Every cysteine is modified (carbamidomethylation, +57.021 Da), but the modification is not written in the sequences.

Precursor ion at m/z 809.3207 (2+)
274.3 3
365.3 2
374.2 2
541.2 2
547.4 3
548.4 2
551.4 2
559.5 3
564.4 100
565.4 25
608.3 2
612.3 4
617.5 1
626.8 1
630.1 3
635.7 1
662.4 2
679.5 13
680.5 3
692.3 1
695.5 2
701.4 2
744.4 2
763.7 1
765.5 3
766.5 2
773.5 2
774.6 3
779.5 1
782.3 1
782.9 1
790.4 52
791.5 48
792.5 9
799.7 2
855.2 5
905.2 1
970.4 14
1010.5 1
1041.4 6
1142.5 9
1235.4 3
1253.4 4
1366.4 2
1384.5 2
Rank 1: ESMQTADCSGWMSK
Confidence: 0.90
Molecular formula: C64H100N18O25S3
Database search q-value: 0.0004
Source protein: BEM1-interacting protein 1 (BOI1, P38041)
Neutral mass: 1616.627 Da
Order taken from the database: E1-Q4, G10-W11, M12-K14
Ions assigned: y(3) 365.3, y(5) 608.3, y(6) 695.5, y(7) 855.2, y(8) 970.4, y(9) 1041.4, y(10) 1142.5, b(9) 1010.5, b(11) 1253.4, b(6)-H2O 630.1, b(11)-H2O 1235.4

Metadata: Organism(s): Saccharomyces cerevisiae. The sample: material: mother cells; treatment: alpha-factor synchronization; time: one cell cycle after G1 release; fraction: fraction 2. The protease used was trypsin. What were the spectra measured on? LTQ Orbitrap. Low-resolution MS/MS; allow 0.5 m/z on fragment masses.